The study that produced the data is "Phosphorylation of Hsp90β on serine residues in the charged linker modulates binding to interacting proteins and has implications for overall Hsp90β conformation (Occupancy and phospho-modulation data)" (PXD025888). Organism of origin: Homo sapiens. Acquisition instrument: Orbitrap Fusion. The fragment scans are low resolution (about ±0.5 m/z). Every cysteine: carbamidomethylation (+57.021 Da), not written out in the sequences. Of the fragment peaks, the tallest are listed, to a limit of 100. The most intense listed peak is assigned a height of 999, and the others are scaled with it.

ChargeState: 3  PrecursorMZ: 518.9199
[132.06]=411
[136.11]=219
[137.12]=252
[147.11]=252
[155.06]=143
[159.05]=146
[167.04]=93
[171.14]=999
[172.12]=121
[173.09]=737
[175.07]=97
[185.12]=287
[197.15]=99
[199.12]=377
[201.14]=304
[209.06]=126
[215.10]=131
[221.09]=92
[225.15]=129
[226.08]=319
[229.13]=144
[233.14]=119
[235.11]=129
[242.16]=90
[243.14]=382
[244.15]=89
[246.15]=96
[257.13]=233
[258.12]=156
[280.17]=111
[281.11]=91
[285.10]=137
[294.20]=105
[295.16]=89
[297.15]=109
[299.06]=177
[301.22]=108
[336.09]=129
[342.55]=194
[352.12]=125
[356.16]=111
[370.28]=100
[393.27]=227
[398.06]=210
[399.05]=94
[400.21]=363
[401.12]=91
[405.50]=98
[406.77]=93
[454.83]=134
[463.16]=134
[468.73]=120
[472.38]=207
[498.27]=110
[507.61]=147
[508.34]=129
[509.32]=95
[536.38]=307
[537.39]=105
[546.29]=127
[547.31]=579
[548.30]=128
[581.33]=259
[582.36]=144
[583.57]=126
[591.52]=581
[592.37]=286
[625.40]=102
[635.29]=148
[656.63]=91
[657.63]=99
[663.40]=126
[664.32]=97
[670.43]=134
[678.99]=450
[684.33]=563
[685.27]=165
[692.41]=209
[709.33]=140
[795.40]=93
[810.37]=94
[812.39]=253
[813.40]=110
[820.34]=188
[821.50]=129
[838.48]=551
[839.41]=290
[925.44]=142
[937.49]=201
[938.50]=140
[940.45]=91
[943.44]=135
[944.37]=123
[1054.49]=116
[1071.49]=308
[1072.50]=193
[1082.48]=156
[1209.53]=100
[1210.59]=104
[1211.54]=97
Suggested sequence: NQLQGAMQHFSQR(+10.01)
Posterior probability: 99%
Calculated monoisotopic mass: 1553.7397 Da
Protein: NEDD4-like E3 ubiquitin-protein ligase WWP2 (WWP2, O00308)
Position in protein: 377-389
Order not shown by the fragments: N1-Q2, G5-A6, S11-Q12
What each peak is:
185.12: y(1)
400.21: y(3)
547.31: y(4)
684.33: y(5)
812.39: y(6)
406.77: y(6)++
943.44: y(7)
472.38: y(7)++
1071.49: y(9)
536.38: y(9)++
243.14: b(2)
356.16: b(3)
226.08: b(2)-NH3
215.10: a(2)
401.12: y(3) iso1
548.30: y(4) iso1
685.27: y(5) iso1
813.40: y(6) iso1
1072.50: y(9) iso1